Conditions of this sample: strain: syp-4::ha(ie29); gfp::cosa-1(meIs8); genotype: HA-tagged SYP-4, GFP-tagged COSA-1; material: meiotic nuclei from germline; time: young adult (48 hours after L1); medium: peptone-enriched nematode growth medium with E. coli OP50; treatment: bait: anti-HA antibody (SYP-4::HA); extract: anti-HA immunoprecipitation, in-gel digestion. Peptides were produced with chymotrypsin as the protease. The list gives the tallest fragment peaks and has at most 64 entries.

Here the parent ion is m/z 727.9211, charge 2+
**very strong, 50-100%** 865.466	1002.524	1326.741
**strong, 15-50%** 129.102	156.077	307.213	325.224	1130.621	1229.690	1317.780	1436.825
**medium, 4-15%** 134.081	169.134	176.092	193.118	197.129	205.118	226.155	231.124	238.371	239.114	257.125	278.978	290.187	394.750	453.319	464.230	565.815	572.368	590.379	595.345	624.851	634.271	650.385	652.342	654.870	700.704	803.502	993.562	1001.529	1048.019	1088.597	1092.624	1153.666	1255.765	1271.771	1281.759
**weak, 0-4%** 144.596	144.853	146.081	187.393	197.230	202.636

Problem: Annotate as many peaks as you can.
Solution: 156.077 -> y(1) | 169.134 -> int PV-CO | 197.129 -> int PV | 226.155 -> b(2) | 239.114 -> y(2)-H2O | 257.125 -> y(2) | 307.213 -> b(3)-H2O | 325.224 -> b(3) | 453.319 -> b(4) | 565.815 -> y(11) 2+ | 572.368 -> b(5)-H2O | 590.379 -> b(5) | 650.385 -> b(13) 2+ | 652.342 -> y(7) | 654.870 -> y(13)-H2O 2+ | 803.502 -> b(7) | 865.466 -> y(9) | 1002.524 -> y(10) | 1130.621 -> y(11) | 1229.690 -> y(12) | 1281.759 -> b(13)-H2O | 1326.741 -> y(13)

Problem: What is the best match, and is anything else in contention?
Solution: KPVKHGRPGIGATH 0.99